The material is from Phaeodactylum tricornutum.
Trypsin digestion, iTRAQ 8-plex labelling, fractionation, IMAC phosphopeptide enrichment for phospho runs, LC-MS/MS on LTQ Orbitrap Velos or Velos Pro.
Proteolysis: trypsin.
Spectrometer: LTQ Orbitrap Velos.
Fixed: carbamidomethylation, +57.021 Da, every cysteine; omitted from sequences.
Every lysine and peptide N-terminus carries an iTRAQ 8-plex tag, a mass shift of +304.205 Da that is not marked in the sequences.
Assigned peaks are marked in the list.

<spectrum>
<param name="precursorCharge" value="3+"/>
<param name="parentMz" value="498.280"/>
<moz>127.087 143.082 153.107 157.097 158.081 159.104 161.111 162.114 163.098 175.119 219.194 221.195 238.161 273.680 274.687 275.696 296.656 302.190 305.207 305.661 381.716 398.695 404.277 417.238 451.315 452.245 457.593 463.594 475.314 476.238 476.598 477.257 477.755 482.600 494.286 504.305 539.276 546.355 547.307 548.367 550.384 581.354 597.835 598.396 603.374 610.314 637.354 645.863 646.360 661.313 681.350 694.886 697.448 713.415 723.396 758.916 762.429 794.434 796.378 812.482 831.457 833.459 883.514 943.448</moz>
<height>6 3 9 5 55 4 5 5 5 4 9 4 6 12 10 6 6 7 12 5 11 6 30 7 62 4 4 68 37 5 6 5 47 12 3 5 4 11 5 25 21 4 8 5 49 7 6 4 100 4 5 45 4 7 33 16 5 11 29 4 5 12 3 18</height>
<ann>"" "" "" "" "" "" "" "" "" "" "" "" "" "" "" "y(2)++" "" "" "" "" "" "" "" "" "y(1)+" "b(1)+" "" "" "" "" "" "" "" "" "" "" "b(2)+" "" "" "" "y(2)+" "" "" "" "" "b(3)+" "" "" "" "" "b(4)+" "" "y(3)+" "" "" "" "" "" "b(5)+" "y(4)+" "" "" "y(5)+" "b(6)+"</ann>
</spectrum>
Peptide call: M[Oxidation]SAADFVK, probability 99%
PTMs: oxidation on M1
Share of listed intensity explained: 18%
Source protein: SEC7 domain-containing protein (PHATRDRAFT_54143, B7FTA4)
Position in protein: 843-850
Organism: Phaeodactylum tricornutum
Order not shown by the fragments: none